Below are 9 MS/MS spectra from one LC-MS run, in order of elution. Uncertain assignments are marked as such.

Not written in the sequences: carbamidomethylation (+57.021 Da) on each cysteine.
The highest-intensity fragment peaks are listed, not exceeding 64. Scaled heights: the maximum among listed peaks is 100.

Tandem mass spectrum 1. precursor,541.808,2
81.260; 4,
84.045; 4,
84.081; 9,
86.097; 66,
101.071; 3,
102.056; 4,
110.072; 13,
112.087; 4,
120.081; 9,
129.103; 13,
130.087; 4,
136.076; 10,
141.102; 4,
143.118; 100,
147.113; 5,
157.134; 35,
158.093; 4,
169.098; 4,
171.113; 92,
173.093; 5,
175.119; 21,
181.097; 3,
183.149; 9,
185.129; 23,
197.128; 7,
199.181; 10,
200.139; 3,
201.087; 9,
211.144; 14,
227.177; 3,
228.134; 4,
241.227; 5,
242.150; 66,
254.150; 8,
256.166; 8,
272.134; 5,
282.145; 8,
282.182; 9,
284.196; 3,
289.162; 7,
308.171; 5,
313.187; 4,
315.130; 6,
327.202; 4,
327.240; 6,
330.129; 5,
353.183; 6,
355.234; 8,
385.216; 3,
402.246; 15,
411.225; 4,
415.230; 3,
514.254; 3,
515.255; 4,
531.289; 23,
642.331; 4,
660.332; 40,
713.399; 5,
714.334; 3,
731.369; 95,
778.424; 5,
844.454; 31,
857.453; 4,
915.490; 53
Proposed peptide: no peptide assigned
Neutral mass: 1081.601 Da

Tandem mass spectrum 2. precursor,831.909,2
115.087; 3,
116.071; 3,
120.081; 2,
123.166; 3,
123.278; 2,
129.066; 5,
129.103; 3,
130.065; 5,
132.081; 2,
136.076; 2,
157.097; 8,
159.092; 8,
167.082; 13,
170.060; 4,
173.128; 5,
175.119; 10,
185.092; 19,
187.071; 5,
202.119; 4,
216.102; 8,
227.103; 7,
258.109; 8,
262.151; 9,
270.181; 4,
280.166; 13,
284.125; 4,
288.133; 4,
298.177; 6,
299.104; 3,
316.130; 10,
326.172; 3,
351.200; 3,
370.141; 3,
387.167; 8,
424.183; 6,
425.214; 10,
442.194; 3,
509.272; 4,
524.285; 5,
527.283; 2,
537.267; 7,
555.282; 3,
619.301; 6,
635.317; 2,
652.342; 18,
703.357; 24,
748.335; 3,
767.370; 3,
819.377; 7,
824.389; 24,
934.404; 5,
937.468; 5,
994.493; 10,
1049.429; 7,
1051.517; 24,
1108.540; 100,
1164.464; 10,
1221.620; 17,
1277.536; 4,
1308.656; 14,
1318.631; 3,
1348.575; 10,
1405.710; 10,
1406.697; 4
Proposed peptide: none found
Neutral mass: 1661.803 Da
Some peaks fit a peptide that may have been co-isolated: WEALDDDAENGCIR (2+), giving y1 175.12, b2 316.13, b3 387.17, y5 619.30, y7 819.38, y8 934.40, y9 1049.43, y10 1164.46, y11 1277.54, y12 1348.58

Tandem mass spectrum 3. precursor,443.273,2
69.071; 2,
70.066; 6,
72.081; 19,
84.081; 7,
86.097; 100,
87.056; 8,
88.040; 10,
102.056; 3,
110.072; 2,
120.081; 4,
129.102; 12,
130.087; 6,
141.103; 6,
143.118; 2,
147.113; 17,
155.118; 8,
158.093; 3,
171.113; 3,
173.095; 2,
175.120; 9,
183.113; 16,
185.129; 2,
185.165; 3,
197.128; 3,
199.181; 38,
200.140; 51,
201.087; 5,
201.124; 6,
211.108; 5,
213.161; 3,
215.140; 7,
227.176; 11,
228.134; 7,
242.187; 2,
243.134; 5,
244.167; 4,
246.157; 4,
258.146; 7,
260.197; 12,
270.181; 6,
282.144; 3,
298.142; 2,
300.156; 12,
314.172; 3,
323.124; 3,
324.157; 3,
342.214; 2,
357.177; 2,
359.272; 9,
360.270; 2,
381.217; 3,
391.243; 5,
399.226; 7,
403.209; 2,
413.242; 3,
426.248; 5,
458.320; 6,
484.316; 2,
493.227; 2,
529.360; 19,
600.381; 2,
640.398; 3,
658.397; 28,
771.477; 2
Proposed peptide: unassigned
Neutral mass: 884.531 Da

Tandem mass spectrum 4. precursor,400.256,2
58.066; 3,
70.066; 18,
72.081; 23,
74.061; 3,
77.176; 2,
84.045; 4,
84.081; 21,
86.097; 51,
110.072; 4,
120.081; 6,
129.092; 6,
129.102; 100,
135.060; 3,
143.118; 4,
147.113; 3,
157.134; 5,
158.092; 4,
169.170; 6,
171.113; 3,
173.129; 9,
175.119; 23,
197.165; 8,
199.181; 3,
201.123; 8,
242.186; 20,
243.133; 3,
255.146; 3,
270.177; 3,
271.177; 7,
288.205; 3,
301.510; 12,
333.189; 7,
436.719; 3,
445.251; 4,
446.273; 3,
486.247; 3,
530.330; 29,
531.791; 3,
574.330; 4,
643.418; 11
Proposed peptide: no reliable match
Neutral mass: 798.497 Da

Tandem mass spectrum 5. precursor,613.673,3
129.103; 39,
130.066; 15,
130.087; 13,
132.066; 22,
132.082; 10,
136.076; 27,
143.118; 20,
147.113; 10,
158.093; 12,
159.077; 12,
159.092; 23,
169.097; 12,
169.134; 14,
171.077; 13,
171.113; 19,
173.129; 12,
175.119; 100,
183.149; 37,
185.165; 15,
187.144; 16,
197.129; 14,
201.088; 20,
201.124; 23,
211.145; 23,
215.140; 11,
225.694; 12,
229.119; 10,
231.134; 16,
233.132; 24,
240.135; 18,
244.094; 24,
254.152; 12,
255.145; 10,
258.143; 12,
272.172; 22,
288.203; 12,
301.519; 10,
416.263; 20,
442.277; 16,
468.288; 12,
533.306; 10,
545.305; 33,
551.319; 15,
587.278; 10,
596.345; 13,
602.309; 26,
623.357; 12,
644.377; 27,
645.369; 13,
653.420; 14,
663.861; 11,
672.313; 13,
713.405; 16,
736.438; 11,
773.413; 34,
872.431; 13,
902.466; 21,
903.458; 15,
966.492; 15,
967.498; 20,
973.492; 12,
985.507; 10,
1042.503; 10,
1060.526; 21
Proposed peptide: EKTPLPLSAEEVEQLR (confidence 90%)
Molecular formula: C80H135N21O28
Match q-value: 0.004
Neutral mass: 1837.997 Da
Residues the ladder does not order: E1-K2, T3-L7
Peaks accounted for:
y1-17 158.09
y1 175.12
b2-18 240.14
b2 258.14
y2 288.20
y3 416.26
y4 545.31
b5-18 551.32
y5 644.38
y6 773.41
y7 902.47
y8 973.49
y9-18 1042.50
y9 1060.53

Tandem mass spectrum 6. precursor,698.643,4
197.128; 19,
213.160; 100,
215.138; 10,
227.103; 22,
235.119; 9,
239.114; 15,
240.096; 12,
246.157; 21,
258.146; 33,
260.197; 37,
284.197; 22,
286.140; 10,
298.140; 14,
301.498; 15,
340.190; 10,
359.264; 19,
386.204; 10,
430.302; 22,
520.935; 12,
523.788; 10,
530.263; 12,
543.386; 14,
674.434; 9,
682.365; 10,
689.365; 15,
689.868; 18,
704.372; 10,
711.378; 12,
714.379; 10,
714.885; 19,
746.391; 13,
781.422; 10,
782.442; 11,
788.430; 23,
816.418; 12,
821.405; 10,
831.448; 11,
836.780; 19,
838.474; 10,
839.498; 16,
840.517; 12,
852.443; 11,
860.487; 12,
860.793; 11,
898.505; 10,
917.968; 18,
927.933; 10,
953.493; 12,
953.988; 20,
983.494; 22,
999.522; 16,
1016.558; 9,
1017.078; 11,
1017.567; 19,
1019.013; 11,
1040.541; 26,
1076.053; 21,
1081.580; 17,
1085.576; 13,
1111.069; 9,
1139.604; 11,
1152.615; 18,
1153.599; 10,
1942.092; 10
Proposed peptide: VLAPELHTIRPHPGQGASAANMLAVLK (confidence 90%)
Molecular formula: C124H207N37O34S
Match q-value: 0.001
Neutral mass: 2790.543 Da
Residues the ladder does not order: V1-L2, P4-H7, T8-R10, P11-H12, P13-A17, S18-N21, L26-K27
Peaks accounted for:
b2 213.16
y2 260.20
b3 284.20
int APE 298.14
y3 359.26
y4 430.30
y5 543.39
y6 674.43
y15^2 714.38
y17^2 831.45
y24^3 836.78
y20^2 1016.56
y10 1017.57

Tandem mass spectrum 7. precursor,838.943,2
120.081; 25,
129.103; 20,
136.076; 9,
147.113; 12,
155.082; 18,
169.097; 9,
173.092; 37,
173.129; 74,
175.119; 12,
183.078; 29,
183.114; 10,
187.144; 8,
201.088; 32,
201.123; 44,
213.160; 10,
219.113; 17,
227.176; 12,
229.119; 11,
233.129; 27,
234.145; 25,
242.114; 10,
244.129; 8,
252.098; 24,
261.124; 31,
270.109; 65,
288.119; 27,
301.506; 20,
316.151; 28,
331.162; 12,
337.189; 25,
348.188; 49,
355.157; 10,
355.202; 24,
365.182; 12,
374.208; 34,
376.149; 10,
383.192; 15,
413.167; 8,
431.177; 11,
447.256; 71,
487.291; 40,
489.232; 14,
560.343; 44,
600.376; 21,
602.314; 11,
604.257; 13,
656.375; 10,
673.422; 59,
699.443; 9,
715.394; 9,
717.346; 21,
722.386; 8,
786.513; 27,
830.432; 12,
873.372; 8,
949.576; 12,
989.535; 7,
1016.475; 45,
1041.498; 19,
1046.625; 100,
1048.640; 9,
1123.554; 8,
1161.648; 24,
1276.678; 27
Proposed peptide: unknown
Neutral mass: 1675.871 Da

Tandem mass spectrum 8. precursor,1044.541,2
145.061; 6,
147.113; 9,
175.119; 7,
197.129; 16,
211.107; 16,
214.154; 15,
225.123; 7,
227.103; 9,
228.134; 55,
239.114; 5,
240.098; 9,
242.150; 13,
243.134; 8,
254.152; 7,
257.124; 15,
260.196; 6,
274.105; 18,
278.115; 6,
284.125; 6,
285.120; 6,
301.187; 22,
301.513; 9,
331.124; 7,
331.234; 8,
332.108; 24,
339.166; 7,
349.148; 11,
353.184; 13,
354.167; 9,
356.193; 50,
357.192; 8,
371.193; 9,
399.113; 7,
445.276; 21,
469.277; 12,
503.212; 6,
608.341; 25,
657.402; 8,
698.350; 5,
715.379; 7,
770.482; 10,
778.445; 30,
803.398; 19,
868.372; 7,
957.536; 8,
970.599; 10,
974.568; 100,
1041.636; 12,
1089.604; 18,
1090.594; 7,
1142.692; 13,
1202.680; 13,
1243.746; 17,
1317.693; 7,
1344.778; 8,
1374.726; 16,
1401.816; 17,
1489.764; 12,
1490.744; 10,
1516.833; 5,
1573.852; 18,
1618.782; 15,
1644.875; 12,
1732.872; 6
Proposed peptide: none found
Neutral mass: 2087.067 Da

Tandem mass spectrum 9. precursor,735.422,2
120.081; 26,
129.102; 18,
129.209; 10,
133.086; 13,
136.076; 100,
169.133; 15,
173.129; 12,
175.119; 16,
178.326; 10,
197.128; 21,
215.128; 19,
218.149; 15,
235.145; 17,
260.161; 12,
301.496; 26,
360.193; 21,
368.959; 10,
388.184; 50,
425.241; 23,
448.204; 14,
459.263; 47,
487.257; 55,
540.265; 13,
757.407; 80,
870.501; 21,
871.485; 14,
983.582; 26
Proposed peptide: [Gln->pyro-Glu]-QLYVLLPVLDDAK (confidence 85%)
Molecular formula: C70H112N14O20
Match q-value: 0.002
Neutral mass: 1468.829 Da
Residues the ladder does not order: Q1-Y3, P7-L9, A12-K13
Peaks accounted for:
y1-18 129.10
immonium Y 136.08
a2 197.13
y2 218.15
a3 360.19
b3 388.18
int PVLD 425.24
y4 448.20
a4 459.26
b4 487.26
int PVLDD 540.27
y7 757.41
y8 870.50
y9 983.58

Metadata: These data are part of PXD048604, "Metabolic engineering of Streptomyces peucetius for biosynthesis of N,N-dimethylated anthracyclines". Origin (species): Streptomyces peucetius subsp. caesius. Enzyme used for proteolysis: trypsin. The measurements used Q Exactive HF as the mass spectrometer and HCD for fragmentation.